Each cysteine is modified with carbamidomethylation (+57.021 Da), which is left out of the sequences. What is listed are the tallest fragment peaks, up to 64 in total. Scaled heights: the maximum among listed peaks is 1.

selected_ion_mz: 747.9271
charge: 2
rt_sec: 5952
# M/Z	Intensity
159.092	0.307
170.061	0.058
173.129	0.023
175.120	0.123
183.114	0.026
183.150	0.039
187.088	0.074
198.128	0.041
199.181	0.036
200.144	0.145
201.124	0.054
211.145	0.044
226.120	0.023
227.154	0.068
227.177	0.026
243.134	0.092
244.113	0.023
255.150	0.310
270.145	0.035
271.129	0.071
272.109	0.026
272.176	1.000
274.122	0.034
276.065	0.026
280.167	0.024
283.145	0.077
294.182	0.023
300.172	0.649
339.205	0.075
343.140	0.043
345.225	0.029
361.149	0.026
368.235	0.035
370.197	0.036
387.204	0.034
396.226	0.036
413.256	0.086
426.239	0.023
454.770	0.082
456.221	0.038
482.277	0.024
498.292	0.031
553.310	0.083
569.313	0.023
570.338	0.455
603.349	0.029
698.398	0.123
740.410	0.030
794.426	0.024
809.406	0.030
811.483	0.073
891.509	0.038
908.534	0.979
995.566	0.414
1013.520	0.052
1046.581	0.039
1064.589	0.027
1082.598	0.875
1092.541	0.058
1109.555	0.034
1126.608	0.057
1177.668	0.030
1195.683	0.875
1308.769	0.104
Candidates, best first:
  WLLSSPLQPQAVR (0.99)
Precursor mass error: +2.8 ppm
Explained intensity: 80%
Cleavages seen: 10 of 12
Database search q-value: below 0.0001
From protein: Phosphoribosylformylglycinamidine synthase (A0A8R1WNH8)
Protein positions: 61-73
Stretches of unproven order: P9-Q10, A11-V12
Explained peaks:
175.120 → y1+
345.225 → y3+
570.338 → y5+
698.398 → y6+
811.483 → y7+
908.534 → y8+
454.770 → y8++
995.566 → y9+
498.292 → y9++
1082.598 → y10+
1195.683 → y11+
1308.769 → y12+
300.172 → b2+
413.256 → b3+
553.310 → y5-NH3+
891.509 → y8-NH3+
1064.589 → y10-H2O+
1177.668 → y11-H2O+
482.277 → b4-H2O+
569.313 → b5-H2O+
272.176 → a2+
173.129 → internal LS-CO
183.114 → internal LS-H2O
183.150 → internal PL-CO
199.181 → internal LL-CO
201.124 → internal LS
211.145 → internal PL
226.120 → internal QP
227.177 → internal LL
339.205 → internal PLQ
396.226 → internal PQAV
426.239 → internal SPLQ
159.092 → imm(W)

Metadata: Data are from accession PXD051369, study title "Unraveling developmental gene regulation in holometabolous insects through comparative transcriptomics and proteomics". The sample derives from Bombyx mori. The sample: material: whole animal; time: pupa, day 3 post-pupation; stage: pupa. The proteins underwent trypsin digestion. The measurements used Orbitrap Exploris 480 as the mass spectrometer and HCD for fragmentation.